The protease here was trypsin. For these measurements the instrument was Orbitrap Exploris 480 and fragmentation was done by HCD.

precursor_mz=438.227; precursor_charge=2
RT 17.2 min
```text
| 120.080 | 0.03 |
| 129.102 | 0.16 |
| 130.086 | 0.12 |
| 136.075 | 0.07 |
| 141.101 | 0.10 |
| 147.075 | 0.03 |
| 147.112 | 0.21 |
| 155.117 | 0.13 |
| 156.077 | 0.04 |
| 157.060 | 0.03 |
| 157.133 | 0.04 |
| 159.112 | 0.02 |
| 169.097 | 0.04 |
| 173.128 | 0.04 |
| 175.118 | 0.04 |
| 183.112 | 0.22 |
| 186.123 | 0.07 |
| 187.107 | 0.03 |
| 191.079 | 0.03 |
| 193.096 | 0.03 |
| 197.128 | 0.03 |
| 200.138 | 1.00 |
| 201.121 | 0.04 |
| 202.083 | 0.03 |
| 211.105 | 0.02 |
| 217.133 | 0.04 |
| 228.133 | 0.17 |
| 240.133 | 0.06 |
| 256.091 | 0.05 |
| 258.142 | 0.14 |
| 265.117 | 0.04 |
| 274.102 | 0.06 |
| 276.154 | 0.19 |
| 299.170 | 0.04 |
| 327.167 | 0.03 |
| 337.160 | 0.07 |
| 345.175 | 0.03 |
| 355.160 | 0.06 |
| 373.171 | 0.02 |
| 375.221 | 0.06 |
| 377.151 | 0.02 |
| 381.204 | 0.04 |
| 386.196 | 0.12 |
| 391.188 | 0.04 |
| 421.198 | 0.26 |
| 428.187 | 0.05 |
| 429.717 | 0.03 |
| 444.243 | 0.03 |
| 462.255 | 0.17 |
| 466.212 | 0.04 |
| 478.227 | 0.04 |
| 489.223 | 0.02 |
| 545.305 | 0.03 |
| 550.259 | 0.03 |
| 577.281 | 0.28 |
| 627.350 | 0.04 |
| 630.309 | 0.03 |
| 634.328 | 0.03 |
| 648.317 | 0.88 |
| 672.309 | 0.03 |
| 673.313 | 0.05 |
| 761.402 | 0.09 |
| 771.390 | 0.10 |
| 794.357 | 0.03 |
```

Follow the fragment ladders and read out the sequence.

Precursor neutral mass is 874.439 Da (m/z 438.227, charge state 2+).

Take water plus a proton (19.018) as the start and read the y series from the C-terminus:
y1 147.112: +128.094 = K
y2 276.154: +129.042 = E
y3 375.221: +99.067 = V
y4 462.255: +87.034 = S
y5 577.281: +115.026 = D
y6 648.317: +71.036 = A
y7 761.402: +113.085 = L/I
From the final y ion to the full peptide (MH+): 114.04 = N

b-ion series, N-terminus onward, starting at 1.007 (a proton):
b2 228.133: +227.126 = a gap consistent with A + R, or L/I + N, or Q + V
b3 299.170: +71.037 = A

Peptide match NLADSVEK; calc. mass 874.440 Da. Caveat: nothing in these steps tells L from I.

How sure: 0.99
Annotation: y1-H2O+ at 129.102 | y1-NH3+ at 130.086 | y1+ at 147.112 | internal SV-CO at 159.112 | internal SV-H2O at 169.097 | internal SV at 187.107 | a2+ at 200.138 | b2-NH3+ at 211.105 | b2+ at 228.133 | internal ADS-H2O at 256.091 | y2-H2O+ at 258.142 | internal ADS at 274.102 | y2+ at 276.154 | b3+ at 299.170 | internal ADSV at 373.171 | y3+ at 375.221 | y7++ at 381.204 | precursor-NH3++ at 429.717 | y4-H2O+ at 444.243 | y4+ at 462.255 | y5+ at 577.281 | y6-H2O+ at 630.309 | y6+ at 648.317 | y7+ at 761.402